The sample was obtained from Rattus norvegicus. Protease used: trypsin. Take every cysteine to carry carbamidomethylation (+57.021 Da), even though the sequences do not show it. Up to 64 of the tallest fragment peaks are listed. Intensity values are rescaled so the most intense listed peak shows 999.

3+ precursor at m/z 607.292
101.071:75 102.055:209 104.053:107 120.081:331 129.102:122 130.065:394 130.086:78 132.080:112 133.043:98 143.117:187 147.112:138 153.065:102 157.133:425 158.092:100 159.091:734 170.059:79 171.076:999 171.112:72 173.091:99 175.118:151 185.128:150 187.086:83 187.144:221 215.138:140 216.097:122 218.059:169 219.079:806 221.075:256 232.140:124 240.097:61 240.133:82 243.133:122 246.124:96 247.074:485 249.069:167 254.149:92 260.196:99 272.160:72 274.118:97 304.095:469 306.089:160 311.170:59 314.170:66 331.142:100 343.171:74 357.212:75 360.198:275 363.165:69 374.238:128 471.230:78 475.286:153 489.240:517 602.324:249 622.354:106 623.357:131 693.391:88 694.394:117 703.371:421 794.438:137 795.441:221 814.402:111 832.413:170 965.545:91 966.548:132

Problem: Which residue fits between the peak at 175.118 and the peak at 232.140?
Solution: The spacing comes out at 57.022. That corresponds to glycine (G), residue mass 57.021.

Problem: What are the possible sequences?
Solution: ALGCLEASWETIEQGR (firm)

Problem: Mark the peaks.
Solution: 159.091 is Imm-W, 489.240 is y4, 157.133 is a2, 703.371 is y6, 360.198 is y3, 602.324 is y5, 102.055 is Imm-E, 832.413 is y7, 175.118 is y1, 185.128 is b2, 232.140 is y2, 814.402 is y7-H2O, 158.092 is y1-NH3, 331.142 is int. LGC, 133.043 is Imm-C(cam), 471.230 is y4-H2O, 101.071 is Imm-Q, 343.171 is y3-NH3, 314.170 is int. LEA

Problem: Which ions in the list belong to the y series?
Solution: y1, y2, y3, y4, y5, y6 and y7.